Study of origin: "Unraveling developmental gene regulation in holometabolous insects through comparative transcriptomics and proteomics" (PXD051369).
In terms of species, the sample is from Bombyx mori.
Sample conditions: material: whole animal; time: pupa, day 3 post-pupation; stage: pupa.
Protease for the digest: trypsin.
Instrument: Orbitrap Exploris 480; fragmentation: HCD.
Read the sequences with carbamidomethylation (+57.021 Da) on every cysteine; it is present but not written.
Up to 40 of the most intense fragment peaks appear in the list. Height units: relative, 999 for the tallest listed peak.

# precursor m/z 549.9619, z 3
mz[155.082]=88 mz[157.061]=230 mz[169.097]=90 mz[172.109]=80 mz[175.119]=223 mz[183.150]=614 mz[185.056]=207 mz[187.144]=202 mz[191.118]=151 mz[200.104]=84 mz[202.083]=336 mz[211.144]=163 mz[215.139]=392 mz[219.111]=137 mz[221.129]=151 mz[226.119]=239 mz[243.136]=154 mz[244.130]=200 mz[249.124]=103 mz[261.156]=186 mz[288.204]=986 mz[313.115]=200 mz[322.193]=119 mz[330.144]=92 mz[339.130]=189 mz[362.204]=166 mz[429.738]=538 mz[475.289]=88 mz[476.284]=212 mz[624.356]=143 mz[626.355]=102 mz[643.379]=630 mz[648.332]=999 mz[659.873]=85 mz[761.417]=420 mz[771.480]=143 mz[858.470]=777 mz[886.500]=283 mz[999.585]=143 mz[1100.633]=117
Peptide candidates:
1) SNQAFTLDKPALTNK [high]
Molecular formula: C72H118N20O24 | Calculated monoisotopic mass: 1646.8628 Da | Mass error: +0.7 ppm | Intensity explained: 31% | Cleavages seen: 11 of 14 | From protein: Hemocytin (P98092) | Location: 1538-1552
Interpreted peaks: b2-NH3 = 185.056, b2 = 202.083, y2-NH3 = 244.130, y2 = 261.156, b3-NH3 = 313.115, y6²⁺ = 322.193, b3 = 330.144, y3 = 362.204, y4 = 475.289, y11²⁺ = 624.356, y6-NH3 = 626.355, y6 = 643.379, y12²⁺ = 659.873, y7 = 771.480, y8 = 886.500, y9 = 999.585, y10 = 1100.633
Looks chimeric with: LEPIGDSTLR/2 at m/z 550.80, with y1 = 175.119, b2 = 243.136, y2 = 288.204, y4 = 476.284, y6 = 648.332, y7 = 761.417, y8 = 858.470